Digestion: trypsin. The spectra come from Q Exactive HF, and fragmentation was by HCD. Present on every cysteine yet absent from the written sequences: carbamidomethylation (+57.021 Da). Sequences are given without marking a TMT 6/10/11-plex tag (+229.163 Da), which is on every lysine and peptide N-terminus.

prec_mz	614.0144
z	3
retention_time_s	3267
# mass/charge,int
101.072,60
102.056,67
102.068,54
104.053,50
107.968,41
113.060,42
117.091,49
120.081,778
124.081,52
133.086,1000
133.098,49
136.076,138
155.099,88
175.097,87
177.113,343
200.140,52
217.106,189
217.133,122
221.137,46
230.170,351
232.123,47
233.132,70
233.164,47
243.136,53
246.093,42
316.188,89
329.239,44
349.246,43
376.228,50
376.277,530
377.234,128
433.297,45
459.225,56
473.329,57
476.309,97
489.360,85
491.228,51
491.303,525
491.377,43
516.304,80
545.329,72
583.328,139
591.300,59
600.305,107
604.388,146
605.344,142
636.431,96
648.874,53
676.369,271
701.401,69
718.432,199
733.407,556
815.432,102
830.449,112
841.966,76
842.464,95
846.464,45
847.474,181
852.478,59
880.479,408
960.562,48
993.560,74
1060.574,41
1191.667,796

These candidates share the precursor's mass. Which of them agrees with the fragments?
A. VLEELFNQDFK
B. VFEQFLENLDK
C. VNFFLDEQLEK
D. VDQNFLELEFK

B = VFEQFLENLDK.

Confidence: 99%
Ion assignments: 101.072 is Q immonium; 102.056 is E immonium; 120.081 is F immonium; 230.170 is tag ion; 329.239 is b1; 376.277 is y1; 476.309 is b2; 491.303 is y2; 604.388 is y3; 605.344 is b3; 701.401 is y4-NH3; 718.432 is y4; 733.407 is b4; 830.449 is y5-NH3; 847.474 is y5; 852.478 is a5; 880.479 is b5; 960.562 is y6; 993.560 is b6